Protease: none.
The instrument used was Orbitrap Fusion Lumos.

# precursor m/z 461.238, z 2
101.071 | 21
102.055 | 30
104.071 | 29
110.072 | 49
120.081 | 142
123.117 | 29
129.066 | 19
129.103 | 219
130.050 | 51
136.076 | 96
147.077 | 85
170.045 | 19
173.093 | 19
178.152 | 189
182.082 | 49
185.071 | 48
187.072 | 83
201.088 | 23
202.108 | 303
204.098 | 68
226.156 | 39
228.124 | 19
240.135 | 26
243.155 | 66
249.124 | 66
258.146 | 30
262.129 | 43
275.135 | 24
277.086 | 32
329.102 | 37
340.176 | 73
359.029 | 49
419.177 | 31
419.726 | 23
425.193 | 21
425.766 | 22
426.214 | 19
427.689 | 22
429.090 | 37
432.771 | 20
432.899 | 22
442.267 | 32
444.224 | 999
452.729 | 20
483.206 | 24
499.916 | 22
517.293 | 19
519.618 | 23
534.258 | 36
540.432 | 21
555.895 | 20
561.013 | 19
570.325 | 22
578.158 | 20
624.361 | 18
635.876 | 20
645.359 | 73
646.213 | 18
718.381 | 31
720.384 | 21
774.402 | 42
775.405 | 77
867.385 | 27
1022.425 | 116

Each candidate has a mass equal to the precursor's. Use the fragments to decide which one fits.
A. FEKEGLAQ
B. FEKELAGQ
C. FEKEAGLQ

Choose B, FEKELAGQ.

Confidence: confident
Ions assigned: 120.081 F immonium | 147.077 y1 | 187.072 y2-NH3 | 775.405 b7 | 645.359 y6 | 204.098 y2 | 249.124 a2 | 130.050 y1-NH3 | 774.402 y7 | 534.258 b4 | 718.381 b6 | 102.055 E immonium | 275.135 y3 | 101.071 Q immonium | 452.729 precursor-NH3²⁺ | 129.066 y1-H2O